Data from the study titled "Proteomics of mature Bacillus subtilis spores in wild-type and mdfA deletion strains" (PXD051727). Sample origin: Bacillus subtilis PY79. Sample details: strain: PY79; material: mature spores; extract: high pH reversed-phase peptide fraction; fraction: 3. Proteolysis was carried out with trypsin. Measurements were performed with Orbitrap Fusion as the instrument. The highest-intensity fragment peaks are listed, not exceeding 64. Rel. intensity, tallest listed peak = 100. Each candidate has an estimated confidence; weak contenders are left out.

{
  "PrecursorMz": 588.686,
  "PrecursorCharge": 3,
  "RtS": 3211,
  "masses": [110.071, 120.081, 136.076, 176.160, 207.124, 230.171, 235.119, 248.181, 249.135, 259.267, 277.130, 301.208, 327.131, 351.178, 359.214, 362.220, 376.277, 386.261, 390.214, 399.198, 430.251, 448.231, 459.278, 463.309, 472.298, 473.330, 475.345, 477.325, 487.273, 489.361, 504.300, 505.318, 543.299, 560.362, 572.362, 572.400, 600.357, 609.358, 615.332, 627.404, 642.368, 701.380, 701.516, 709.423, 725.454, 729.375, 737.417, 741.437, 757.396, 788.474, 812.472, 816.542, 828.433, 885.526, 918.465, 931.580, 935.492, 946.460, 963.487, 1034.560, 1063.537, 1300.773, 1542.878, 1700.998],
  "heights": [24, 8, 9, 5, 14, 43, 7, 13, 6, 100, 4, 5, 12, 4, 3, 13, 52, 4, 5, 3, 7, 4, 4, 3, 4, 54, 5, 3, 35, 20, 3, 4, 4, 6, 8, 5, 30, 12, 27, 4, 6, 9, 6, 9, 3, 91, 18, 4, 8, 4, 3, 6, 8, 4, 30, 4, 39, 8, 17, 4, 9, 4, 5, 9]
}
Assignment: [TMT6plex]-GAEIHPNDIVIK[TMT6plex]
ID confidence: high
Mods: a TMT 6/10/11-plex tag on the N-terminus and a TMT 6/10/11-plex tag on K12
Monoisotopic mass: 1763.0347 Da
Organism: Bacillus subtilis
Peak annotations:
ion	m/z
y1+	376.277
y2+	489.361
y4+	701.516
y5+	816.542
b3+	487.273
b4+	600.357
b5+	737.417
b8+	1063.537
y7-H2O++	505.318
a3+	459.278
a4+	572.362
a5+	709.423
int. PND	327.131
immonium H	110.071
tag ion	230.171